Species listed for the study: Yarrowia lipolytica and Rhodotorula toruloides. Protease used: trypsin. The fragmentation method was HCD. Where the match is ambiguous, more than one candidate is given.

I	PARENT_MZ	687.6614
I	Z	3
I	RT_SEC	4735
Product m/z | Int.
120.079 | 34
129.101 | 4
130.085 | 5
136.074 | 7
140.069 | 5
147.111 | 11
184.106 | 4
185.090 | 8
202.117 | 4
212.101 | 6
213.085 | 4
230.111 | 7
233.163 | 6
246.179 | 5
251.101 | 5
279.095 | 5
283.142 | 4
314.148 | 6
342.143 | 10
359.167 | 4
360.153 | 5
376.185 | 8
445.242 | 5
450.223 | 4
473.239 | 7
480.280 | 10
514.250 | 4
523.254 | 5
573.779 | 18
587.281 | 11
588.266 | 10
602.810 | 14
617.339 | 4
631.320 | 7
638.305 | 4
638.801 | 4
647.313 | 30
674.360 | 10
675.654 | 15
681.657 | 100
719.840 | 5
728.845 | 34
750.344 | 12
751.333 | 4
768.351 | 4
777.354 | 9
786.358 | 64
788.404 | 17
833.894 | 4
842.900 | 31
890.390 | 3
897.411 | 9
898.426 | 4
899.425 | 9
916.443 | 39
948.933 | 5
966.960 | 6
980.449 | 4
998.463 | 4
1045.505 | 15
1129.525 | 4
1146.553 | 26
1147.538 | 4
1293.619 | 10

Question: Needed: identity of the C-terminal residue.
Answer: Lysine, symbol K.

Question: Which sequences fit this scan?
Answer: QTFLDYFTEQNGHSFVK
Chance of being right: 99%

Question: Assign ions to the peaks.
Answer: imm F at 120.079, y1-H2O at 129.101, y1-NH3 at 130.085, imm Y at 136.074, y1 at 147.111, a2 at 202.117, b2-H2O at 212.101, b2-NH3 at 213.085, b2 at 230.111, y2 at 246.179, internal DY-CO at 251.101, internal DY at 279.095, b3-H2O at 359.167, b3-NH3 at 360.153, internal FLD at 376.185, y8-NH3++ at 450.223, b4-NH3 at 473.239, y4 at 480.280, y9-H2O++ at 514.250, y9++ at 523.254, y10++ at 573.779, b5-H2O at 587.281, b5-NH3 at 588.266, y5 at 617.339, y11-H2O++ at 638.305, y11-NH3++ at 638.801, y11++ at 647.313, y6 at 674.360, precursor-H2O+++ at 681.657, y12-H2O++ at 719.840, y12++ at 728.845, b6-H2O at 750.344, b6-NH3 at 751.333, b6 at 768.351, y13-H2O++ at 777.354, y13++ at 786.358, y7 at 788.404, y14-H2O++ at 833.894, y14++ at 842.900, b7-H2O at 897.411, b16-H2O++ at 948.933, y16++ at 966.960, b8-H2O at 998.463, y9 at 1045.505, y10-NH3 at 1129.525, y10 at 1146.553, y11 at 1293.619

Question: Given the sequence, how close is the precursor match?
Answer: The expected m/z is 687.6619, making the error -0.8 ppm.

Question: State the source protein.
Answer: Alanine--tRNA ligase (ALA1, A0A061AUZ0, Rhodotorula toruloides), residues 18 to 34; it is shared, with other genes numbering 1.

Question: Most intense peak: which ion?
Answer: The ion precursor-H2O+++ accounts for m/z 681.657: the whole peptide after loss of water.